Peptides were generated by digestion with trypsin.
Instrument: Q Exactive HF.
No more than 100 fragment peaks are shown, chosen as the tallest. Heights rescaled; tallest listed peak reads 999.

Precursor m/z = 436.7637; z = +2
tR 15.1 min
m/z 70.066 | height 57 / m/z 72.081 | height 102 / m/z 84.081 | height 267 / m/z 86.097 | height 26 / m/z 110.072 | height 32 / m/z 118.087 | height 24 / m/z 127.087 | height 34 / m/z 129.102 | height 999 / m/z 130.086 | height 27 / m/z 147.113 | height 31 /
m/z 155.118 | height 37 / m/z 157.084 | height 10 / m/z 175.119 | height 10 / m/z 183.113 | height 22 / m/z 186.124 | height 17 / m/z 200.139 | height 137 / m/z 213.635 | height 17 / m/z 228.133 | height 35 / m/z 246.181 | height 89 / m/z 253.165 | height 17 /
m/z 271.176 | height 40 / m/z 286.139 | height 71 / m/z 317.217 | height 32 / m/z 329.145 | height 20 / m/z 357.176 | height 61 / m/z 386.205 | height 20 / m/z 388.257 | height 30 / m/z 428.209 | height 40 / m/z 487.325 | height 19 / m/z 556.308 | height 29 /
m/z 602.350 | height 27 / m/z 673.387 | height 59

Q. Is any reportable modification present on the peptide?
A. No.

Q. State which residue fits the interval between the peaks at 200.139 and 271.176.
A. The distance between the peaks is 71.037, which fits the residue mass of alanine (A), 71.037.

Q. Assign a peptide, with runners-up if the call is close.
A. AKADVAAKV
Reliability: 99%

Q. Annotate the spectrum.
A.
| m/z | ion |
|---|---|
| 118.09 | y1 |
| 246.18 | y2 |
| 317.22 | y3 |
| 388.26 | y4 |
| 487.33 | y5 |
| 602.35 | y6 |
| 673.39 | y7 |
| 200.14 | b2 |
| 271.18 | b3 |
| 386.21 | b4 |
| 556.31 | b6 |
| 183.11 | b2-NH3 |
| 253.17 | b3-H2O |
| 286.14 | internal-ADV |
| 357.18 | internal-ADVA |
| 72.08 | V immonium |
| 84.08 | K-NH3 immonium |

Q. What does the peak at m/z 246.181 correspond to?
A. That peak, m/z 246.181, is y2: the last 2 residues (KV), charge 1+.

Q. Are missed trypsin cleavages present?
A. 2 left uncut: after K2 and K8.

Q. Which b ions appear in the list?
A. b2, b3, b4 and b6.